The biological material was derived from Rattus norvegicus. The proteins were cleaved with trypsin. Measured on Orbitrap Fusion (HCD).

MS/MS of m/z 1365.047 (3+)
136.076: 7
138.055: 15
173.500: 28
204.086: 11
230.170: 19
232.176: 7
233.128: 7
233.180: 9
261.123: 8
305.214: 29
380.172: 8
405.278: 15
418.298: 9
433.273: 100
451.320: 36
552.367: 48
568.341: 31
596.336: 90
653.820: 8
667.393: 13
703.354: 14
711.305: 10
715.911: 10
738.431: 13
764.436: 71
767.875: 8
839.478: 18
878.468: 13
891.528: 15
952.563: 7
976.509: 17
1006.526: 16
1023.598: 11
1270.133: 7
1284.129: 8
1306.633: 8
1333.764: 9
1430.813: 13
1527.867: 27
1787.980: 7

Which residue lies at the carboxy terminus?
Lysine, i.e. K.

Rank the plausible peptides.
(+304.21)-QYPANQGQDVEYLVTGTHPYPPGPGVALTADTK(+304.21) (confident, 99%)

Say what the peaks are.
b1: 433.273
b2: 596.336
y2: 552.367
y1: 451.320
a2: 568.341
cleaved tag: 305.214
y13: 1527.867
y5: 839.478
b6: 1006.526
a1: 405.278
y12: 1430.813
b5: 878.468
y4: 738.431
y3: 667.393
y7: 1023.598
y12^2+: 715.911
y11: 1333.764
b9: 1306.633
internal-YP: 261.123
y6: 952.563
immonium Y: 136.076
y15: 1787.980
internal-YP-CO: 233.128

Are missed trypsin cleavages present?
No site was missed.

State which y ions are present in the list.
y1, y2, y3, y4, y5, y6, y7, y11, y12, y13 and y15.

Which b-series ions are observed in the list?
b1, b2, b5, b6 and b9.

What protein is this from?
Pleiotropic regulator 1 (Plrg1, Q9WUC8), residues 81 to 113.